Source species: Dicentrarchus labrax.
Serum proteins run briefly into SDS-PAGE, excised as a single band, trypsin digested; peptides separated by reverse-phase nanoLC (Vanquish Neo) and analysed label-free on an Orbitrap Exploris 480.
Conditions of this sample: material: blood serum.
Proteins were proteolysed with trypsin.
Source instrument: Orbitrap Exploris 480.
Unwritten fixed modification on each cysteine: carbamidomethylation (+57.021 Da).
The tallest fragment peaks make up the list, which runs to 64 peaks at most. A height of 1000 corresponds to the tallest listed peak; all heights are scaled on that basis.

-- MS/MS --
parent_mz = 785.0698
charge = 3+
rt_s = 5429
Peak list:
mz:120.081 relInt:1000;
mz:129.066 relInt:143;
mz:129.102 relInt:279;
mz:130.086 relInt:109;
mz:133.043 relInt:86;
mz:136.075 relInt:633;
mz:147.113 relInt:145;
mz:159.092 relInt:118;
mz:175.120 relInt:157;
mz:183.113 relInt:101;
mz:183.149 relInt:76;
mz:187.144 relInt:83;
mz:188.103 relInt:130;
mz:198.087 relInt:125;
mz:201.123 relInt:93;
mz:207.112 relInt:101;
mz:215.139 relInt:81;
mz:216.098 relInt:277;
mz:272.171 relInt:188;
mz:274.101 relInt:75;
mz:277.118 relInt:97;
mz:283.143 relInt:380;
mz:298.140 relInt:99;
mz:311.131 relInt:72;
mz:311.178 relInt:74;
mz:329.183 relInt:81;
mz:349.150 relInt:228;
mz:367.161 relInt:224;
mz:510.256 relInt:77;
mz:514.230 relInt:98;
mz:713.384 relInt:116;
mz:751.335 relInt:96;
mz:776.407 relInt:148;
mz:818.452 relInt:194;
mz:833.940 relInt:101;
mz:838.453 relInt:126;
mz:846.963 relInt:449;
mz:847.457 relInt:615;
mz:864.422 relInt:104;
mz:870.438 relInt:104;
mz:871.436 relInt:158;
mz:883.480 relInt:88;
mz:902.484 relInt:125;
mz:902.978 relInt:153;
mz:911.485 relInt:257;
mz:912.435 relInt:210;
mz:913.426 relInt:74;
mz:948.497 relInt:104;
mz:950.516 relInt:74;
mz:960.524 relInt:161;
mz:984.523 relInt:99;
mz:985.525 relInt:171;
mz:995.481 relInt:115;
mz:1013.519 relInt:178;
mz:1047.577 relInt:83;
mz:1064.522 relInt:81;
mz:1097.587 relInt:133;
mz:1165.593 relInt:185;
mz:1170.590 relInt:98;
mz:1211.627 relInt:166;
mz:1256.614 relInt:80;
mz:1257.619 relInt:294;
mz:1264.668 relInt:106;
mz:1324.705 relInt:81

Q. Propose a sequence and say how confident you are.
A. [Gln->pyro-Glu]-QVSSFEGPLTLNHLAYNNLPR - 99%

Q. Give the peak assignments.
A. 175.120 (y1); 272.171 (y2); 776.407 (y6); 960.524 (y8); 1097.587 (y9); 1211.627 (y10); 1324.705 (y11); 713.384 (y12^2); 818.452 (y14^2); 846.963 (y15^2); 911.485 (y16^2); 298.140 (b3); 1256.614 (b12); 838.453 (y15-17^2); 902.484 (y16-18^2); 902.978 (y16-17^2); 367.161 (b4-18); 514.230 (b5-18); 183.113 (a2); 187.144 (internal LT-28); 215.139 (internal LT); 277.118 (internal FE); 329.183 (internal TLN); 349.150 (internal AYN); 120.081 (imm(F)); 136.075 (imm(Y)); 847.457 (y15^2 isotope)

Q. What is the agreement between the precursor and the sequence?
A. The calculated m/z is 785.0694, so the error is +0.6 ppm.